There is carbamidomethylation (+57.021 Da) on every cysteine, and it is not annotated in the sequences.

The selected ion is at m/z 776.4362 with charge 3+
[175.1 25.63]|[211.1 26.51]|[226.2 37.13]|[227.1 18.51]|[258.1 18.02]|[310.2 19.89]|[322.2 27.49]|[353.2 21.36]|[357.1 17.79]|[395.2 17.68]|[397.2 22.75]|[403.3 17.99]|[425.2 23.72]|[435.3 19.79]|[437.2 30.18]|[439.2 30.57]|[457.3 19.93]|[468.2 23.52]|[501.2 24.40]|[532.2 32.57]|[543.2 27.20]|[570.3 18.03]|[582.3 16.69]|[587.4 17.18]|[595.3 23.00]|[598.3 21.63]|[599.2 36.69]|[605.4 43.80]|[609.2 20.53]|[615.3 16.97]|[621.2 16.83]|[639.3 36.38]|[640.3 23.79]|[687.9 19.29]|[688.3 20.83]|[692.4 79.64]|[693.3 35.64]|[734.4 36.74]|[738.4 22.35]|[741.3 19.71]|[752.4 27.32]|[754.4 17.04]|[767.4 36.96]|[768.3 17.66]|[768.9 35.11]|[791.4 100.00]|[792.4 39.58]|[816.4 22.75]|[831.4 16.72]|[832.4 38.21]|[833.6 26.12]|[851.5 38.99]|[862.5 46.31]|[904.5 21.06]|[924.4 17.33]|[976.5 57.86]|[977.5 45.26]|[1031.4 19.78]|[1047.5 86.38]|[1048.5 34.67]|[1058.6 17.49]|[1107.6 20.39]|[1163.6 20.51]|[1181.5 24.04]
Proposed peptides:
* IPIVESIVADSGVANAVSGIIFR | 0.99
Modifications: none | Mass error: -1.2 ppm | Intensity explained: 51% | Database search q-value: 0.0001 | Measured neutral mass: 2326.287 Da | Order taken from the database: I3-S6, A9-G12, G19-I20
Peak assignments:
  175.1 y_1
  211.1 b_2
  322.2 y_2
  435.3 y_3
  582.3 b_12-H2O²⁺
  587.4 y_5-H2O
  605.4 y_5
  621.2 b_6-H2O
  639.3 b_6
  692.4 y_6
  693.3 y_6 M+1
  752.4 b_7
  768.9 b_16²⁺
  791.4 y_7
  792.4 y_7 M+1
  851.5 b_8
  862.5 y_8
  904.5 b_9-H2O
  976.5 y_9
  977.5 y_9 M+1
  1047.5 y_10
  1048.5 y_10 M+1
  1107.6 y_22²⁺
  1163.6 b_12-H2O
  1181.5 b_12

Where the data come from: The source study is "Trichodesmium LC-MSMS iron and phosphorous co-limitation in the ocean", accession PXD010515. Source organism: Trichodesmium erythraeum IMS101. The sample: strain: IMS101. The sample was digested using trypsin. The instrument in this experiment was Orbitrap Fusion. Fragment masses are of low resolution, good to about 0.5 m/z.